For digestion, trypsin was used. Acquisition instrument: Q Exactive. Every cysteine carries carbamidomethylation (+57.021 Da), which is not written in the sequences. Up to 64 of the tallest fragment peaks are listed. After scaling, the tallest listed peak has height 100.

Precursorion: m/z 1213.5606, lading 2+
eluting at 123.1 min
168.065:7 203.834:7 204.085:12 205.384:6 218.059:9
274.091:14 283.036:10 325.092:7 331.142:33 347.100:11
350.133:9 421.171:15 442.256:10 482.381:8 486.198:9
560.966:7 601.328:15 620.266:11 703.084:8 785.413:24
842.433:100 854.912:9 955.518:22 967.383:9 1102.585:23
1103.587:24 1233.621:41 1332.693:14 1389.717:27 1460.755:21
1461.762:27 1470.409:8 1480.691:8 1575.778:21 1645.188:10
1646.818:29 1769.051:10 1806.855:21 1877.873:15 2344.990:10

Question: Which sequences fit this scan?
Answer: SDFAQACADAGVMFIGPSPETVR
Conf.: 99%
Competing matches: -

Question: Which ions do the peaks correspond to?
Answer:
mz,ion
347.100,CAD internal
350.133,b3
421.171,b4
601.328,y5
620.266,b6
785.413,y7
842.433,y8
955.518,y9
1102.585,y10
1103.587,y10+i
1233.621,y11
1332.693,y12
1389.717,y13
1460.755,y14
1461.762,y14+i
1575.778,y15
1646.818,y16
1806.855,y17
1877.873,y18

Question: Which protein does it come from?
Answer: Pyruvate carboxylase (PC, A0A671YZ76), residues 132 to 154.

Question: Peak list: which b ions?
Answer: b3, b4 and b6.